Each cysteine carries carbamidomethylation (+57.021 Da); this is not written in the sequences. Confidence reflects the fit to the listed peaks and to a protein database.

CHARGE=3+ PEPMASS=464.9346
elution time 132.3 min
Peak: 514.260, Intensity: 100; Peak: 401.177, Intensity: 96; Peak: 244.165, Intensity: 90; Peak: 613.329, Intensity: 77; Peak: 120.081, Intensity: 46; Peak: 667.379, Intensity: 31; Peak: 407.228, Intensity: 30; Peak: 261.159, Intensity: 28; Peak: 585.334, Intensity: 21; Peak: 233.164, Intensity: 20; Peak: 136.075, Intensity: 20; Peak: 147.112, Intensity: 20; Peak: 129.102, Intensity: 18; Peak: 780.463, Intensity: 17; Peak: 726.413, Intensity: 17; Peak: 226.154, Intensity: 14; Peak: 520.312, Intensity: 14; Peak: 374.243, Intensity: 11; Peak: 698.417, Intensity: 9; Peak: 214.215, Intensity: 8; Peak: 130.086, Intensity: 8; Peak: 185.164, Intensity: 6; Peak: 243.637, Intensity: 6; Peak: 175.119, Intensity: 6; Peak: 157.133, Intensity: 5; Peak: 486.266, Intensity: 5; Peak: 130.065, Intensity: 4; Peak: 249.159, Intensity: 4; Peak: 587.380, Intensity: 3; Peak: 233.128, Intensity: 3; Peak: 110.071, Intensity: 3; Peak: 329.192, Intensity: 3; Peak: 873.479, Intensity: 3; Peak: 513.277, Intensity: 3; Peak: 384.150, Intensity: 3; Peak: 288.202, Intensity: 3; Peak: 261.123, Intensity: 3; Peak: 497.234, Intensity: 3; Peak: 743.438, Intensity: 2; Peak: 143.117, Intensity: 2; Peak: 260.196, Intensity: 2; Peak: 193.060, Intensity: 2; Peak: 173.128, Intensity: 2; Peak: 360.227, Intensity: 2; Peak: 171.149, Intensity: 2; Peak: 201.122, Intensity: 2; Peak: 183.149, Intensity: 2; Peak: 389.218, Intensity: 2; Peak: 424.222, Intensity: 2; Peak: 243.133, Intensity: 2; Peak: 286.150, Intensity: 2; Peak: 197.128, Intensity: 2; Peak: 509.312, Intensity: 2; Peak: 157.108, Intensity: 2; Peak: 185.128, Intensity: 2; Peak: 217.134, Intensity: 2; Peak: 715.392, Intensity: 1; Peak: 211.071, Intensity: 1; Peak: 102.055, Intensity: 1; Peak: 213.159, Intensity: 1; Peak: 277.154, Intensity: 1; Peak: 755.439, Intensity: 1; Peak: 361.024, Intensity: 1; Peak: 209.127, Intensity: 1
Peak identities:
147.112 → y1
244.165 → y2
407.228 → y3
520.312 → y4
667.379 → y5
780.463 → y6
286.150 → b2
401.177 → b3
514.260 → b4
613.329 → b5
726.413 → b6
873.479 → b7
129.102 → y1-18
130.086 → y1-17
226.154 → y2-18
389.218 → y3-18
384.150 → b3-17
497.234 → b4-17
486.266 → a4
585.334 → a5
698.417 → a6
185.164 → int. IV-28
213.159 → int. IV
233.128 → int. YP-28
233.164 → int. IF-28
249.159 → int. LY-28
261.123 → int. YP
261.159 → int. IF
277.154 → int. LY
360.227 → int. VIF
374.243 → int. IFL
424.222 → int. FLY
102.055 → imm. E
120.081 → imm. F
136.075 → imm. Y
ID: REDIVIFLYPK 99%
Modified residues: none; Chemical formula: C67H105N15O17; Cleavages seen: 9 of 10; Precursor neutral mass: 1391.782 Da; Residues whose order the peaks leave open: R1-E2

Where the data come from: The sample: organism: microbial mat metagenome (Epsilon- and Gammaproteobacteria); material: filamentous microbial biofilm; setting: shallow-water marine gas vent, about 3 m depth; extract: total protein, Laemmli buffer and urea, in-gel trypsin digest; method: label-free nanoLC-MS/MS, C18, Q Exactive HF, data-dependent acquisition. Digestion of the proteins employed trypsin.